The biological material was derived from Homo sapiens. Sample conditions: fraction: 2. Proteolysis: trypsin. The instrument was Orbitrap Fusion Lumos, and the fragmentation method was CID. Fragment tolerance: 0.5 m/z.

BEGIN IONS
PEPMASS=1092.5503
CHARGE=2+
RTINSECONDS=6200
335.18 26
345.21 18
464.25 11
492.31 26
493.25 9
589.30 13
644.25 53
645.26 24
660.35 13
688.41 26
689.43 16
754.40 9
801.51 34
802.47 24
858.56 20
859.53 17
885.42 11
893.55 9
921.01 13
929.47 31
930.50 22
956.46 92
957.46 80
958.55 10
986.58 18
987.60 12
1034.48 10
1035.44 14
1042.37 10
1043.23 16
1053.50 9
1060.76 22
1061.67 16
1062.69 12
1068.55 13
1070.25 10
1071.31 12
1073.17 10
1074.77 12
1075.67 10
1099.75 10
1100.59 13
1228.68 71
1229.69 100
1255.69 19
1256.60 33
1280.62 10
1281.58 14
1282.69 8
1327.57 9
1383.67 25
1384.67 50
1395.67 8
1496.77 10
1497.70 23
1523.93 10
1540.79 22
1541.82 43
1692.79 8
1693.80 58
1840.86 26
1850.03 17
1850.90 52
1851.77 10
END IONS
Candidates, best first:
  [+229.1629]-DFPVLGAGLEPSQPPDC[+57.0215]R | 99%
Chemical formula: C93[13C]4H151N24[15N]O30S; Theoretical neutral mass: 2183.0884 Da; Precursor error: -1.1 ppm; Backbone bonds with an ion: 12 of 17; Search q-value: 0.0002; Source protein: ALS2 C-terminal-like protein (ALS2CL, Q60I27); Protein positions: 324-341; Organism: Homo sapiens; Residues the ladder does not order: P11-Q13, P14-D16, C17-R18
Fragment assignments:
335.18 y2
644.25 y5
956.46 y8
1255.69 y11
1383.67 y13
1496.77 y14
1692.79 y16
345.21 b1
492.31 b2
589.30 b3
688.41 b4
801.51 b5
858.56 b6
929.47 b7
986.58 b8
1099.75 b9
1228.68 b10
1540.79 b13
1850.03 b16
754.40 y6-H2O
1068.55 y9-NH3
464.25 a2
660.35 a4
493.25 b2 isotope
645.26 y5 isotope
930.50 b7 isotope
987.60 b8 isotope